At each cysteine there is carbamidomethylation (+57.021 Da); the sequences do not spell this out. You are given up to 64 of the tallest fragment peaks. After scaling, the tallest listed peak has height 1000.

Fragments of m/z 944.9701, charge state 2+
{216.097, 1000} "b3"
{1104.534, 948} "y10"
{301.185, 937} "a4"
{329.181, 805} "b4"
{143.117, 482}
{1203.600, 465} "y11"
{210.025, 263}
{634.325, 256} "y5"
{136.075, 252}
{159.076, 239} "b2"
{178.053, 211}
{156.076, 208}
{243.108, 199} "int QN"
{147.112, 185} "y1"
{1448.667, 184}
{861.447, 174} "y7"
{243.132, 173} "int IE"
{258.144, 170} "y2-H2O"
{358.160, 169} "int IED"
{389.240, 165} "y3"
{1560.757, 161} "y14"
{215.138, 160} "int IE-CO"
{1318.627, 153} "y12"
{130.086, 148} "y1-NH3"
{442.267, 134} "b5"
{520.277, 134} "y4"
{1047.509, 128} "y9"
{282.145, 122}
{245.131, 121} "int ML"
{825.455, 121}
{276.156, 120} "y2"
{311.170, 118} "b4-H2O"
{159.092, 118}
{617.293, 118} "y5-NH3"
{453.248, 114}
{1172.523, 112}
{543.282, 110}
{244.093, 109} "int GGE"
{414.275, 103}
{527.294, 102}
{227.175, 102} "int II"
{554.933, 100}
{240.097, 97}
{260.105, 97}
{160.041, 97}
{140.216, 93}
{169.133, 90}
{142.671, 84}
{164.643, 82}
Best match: SAGIIEDVGGEVQNMLEK
Posterior probability: 99%
Elemental formula: C79H133N21O30S; Matched intensity: 70%; Protein's organism: Mus musculus; Order taken from the database: S1-A2, G10-E11, V12-Q13

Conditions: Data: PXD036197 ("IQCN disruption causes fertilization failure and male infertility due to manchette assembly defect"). The biological material was derived from Mus musculus. The sample: strain: C57BL/6J; material: testis; time: 8 weeks of age; extract: calmodulin immunoprecipitation eluate. The digest was prepared with trypsin. The instrument was Q Exactive HF. Processing: isotope clusters collapsed and converted to charge 1; other peaks left as measured.